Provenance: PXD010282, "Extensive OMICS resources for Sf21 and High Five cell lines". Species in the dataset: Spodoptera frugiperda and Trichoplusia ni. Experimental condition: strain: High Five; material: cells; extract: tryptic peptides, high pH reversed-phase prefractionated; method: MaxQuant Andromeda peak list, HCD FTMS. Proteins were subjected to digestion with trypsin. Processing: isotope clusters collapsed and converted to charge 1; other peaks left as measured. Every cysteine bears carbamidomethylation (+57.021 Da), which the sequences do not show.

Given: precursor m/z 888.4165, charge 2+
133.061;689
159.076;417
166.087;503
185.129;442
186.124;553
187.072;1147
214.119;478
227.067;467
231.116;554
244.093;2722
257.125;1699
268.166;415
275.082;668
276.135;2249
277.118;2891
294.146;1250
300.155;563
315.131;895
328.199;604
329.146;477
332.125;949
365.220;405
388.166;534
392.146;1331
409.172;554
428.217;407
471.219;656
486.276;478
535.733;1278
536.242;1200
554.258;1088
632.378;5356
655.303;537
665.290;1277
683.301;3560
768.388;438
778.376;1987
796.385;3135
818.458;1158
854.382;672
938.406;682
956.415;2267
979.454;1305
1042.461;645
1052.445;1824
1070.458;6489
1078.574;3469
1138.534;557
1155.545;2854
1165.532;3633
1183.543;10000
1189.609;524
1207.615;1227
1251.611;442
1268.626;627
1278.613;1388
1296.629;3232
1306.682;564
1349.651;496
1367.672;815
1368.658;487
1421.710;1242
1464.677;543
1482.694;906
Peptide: ETVSHEICNLLADQF (prob. 99%)
Mods: only the fixed ones | Chemical formula: C76H118N20O27S | Monoisotopic mass: 1774.8196 Da | Observed mass: 1774.818 Da
Annotated peaks:
| m/z | ion |
|---|---|
| 159.076 | internal AD-CO |
| 166.087 | y(1) |
| 185.129 | internal LA |
| 187.072 | internal AD |
| 244.093 | internal DQ |
| 275.082 | internal CN |
| 276.135 | y(2)-H2O |
| 277.118 | y(2)-NH3 |
| 294.146 | y(2) |
| 300.155 | internal LAD |
| 315.131 | internal ADQ |
| 388.166 | internal ICN |
| 392.146 | y(3)-NH3 |
| 409.172 | y(3) |
| 428.217 | internal LADQ |
| 535.733 | b(9)(2+) |
| 536.242 | b(5)-H2O |
| 554.258 | b(5) |
| 655.303 | a(6) |
| 665.290 | b(6)-H2O |
| 683.301 | b(6) |
| 768.388 | a(7) |
| 778.376 | b(7)-H2O |
| 796.385 | b(7) |
| 938.406 | b(8)-H2O |
| 956.415 | b(8) |
| 1042.461 | a(9) |
| 1052.445 | b(9)-H2O |
| 1070.458 | b(9) |
| 1155.545 | a(10) |
| 1165.532 | b(10)-H2O |
| 1183.543 | b(10) |
| 1268.626 | a(11) |
| 1278.613 | b(11)-H2O |
| 1296.629 | b(11) |
| 1349.651 | b(12)-H2O |
| 1367.672 | b(12) |
| 1464.677 | b(13)-H2O |
| 1482.694 | b(13) |